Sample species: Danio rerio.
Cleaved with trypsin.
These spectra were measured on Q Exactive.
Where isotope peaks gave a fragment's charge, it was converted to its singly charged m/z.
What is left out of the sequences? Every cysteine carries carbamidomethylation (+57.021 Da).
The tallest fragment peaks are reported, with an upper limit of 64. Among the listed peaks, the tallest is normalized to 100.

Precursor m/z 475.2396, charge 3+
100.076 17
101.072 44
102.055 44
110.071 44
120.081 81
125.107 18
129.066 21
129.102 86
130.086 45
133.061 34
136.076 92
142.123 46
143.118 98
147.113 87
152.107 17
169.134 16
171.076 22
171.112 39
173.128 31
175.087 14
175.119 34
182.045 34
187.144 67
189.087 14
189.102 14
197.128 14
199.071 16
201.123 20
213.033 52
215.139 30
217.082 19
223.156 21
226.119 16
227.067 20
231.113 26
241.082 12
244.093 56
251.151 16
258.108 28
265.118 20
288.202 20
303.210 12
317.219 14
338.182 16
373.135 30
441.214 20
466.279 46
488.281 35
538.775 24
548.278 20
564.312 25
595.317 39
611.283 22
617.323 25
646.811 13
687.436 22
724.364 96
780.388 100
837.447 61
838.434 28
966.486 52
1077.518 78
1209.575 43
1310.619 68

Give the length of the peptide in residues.
It has 11 residues.

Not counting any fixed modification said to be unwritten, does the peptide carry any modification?
Negative.

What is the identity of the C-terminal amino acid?
Lysine [K].

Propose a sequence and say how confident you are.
{"LTDQELEEYRK": "99%"}

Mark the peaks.
imm(Q) 101.072
imm(E) 102.055
y1-H2O 129.102
y1-NH3 130.086
imm(Y) 136.076
y1 147.113
a2 187.144
b2-H2O 197.128
b2 215.139
y2 303.210
int DQE 373.135
y3 466.279
y8-H2O++ 538.775
y4 595.317
y10-H2O++ 646.811
y5 724.364
y6 837.447
y7 966.486
y8-NH3 1077.518
y9 1209.575
y10 1310.619